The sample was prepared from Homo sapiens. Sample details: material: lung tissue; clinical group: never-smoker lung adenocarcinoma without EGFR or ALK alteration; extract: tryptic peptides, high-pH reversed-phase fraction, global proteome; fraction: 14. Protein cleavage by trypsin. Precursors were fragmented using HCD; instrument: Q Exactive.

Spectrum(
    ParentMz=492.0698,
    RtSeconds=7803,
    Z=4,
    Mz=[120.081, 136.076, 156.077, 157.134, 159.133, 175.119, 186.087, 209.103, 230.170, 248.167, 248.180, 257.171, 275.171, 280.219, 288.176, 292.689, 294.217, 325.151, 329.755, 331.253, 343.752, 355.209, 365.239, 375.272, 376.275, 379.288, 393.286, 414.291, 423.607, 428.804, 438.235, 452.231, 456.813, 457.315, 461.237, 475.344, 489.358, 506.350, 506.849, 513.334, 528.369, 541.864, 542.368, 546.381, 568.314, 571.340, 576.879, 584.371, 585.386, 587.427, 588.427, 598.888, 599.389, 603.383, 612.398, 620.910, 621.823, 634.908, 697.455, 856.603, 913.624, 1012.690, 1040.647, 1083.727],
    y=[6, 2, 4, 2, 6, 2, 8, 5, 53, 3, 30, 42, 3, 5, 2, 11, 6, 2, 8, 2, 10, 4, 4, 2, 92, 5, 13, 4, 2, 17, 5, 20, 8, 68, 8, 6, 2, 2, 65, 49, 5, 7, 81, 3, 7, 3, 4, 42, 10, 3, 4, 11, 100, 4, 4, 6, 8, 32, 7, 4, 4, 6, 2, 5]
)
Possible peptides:
* [TMT6plex]-K[TMT6plex]VVAGVANALAHK[TMT6plex] - near certain
Mass error: -0.1 ppm | Explained intensity: 76% | Bond coverage: 12 of 12 | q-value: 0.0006 | Stretches of unproven order: none
Marked peaks:
599.39: b8^2+
376.28: y1
542.37: b7^2+
457.32: b5^2+
506.85: b6^2+
230.17: intact tag
513.33: y2
584.37: y3
257.17: y2^2+
634.91: b9^2+
428.80: b4^2+
393.29: b3^2+
292.69: y3^2+
343.75: b2^2+
186.09: internal AN
697.46: y4
1012.69: b6
294.22: b1^2+
209.10: internal AH
1083.73: b7
913.62: b5
856.60: b4
587.43: b1